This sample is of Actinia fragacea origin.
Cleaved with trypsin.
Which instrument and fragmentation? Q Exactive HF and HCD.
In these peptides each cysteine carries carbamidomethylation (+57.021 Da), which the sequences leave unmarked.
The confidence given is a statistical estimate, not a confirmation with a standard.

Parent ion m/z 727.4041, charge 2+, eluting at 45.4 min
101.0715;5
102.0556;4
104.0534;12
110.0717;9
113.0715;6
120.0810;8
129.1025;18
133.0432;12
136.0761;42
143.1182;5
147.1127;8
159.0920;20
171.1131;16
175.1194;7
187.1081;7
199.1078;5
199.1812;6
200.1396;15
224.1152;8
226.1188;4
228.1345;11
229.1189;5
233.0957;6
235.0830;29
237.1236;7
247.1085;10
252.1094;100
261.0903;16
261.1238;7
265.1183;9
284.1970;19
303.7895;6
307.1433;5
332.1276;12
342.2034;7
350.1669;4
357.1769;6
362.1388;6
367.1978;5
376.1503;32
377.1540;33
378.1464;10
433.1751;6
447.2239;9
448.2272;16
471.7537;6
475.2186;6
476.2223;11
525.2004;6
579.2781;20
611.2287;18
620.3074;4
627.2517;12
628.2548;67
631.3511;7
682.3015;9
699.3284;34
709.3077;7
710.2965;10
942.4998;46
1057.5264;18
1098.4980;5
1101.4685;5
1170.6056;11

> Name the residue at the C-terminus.
That is arginine (R).

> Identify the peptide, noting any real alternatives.
AVIIDPVDTQVQR (firm, 99%)

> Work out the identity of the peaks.
y1 175.12, y5 631.35, y8 942.50, y8^2+ 471.75, y9 1057.53, y10 1170.61, b2 171.11, b3 284.20, a2 143.12, Imm-Q 101.07

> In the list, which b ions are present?
b2 and b3.

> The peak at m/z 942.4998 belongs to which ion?
Ion y8 is the peak at m/z 942.4998: the last 8 residues (PVDTQVQR), charge 1+.